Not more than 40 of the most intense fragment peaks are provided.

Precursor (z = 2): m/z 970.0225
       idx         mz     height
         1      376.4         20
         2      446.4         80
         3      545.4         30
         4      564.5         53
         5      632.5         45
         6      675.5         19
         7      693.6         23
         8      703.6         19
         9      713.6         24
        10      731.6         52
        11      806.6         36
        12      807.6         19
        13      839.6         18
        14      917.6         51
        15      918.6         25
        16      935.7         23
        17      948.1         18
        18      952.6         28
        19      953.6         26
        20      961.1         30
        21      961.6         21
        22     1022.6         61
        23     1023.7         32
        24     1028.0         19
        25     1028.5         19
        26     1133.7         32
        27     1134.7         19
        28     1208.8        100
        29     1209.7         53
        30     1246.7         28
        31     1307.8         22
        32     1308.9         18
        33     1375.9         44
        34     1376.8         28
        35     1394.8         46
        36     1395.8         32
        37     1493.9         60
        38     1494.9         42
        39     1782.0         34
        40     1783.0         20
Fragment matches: {"y1+": 376.4, "y3+": 564.5, "y4+": 693.6, "y5+": 806.6, "y6+": 935.7, "y7+": 1022.6, "y8+": 1208.8, "y9+": 1307.8, "y10+": 1394.8, "y11+": 1493.9, "b2+": 446.4, "b3+": 545.4, "b4+": 632.5, "b5+": 731.6, "b6+": 917.6, "b8+": 1133.7, "b9+": 1246.7, "b10+": 1375.9, "y4-H2O+": 675.5, "b5-H2O+": 713.6, "a5+": 703.6, "precursor-H2O++": 961.1, "y5+ isotope": 807.6, "y7+ isotope": 1023.7, "b8+ isotope": 1134.7, "y8+ isotope": 1209.7, "y9+ isotope": 1308.9, "y10+ isotope": 1395.8, "y11+ isotope": 1494.9}
Ranking:
* [TMT6plex]-TN[Deamidated]VSVWSELESTK[TMT6plex], high
Modified residues: a TMT 6/10/11-plex tag on the N-terminus, deamidation on N2 and a TMT 6/10/11-plex tag on K13 | Monoisotopic mass: 1938.0352 Da | Precursor error: -2.4 ppm | Explained intensity: 81% | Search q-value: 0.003

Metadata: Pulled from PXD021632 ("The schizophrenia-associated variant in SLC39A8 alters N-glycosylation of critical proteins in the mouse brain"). Sample details: organism: Mus musculus; material: cerebral cortex; time: adult; extract: N-glycopeptides (HILIC and multi-lectin enrichment, PNGase F deglycosylated); fraction: 8. Digestion: trypsin. Instrument: Orbitrap Fusion Lumos (fragmentation by CID). Fragments were measured at unit resolution, so match them within 0.5 m/z.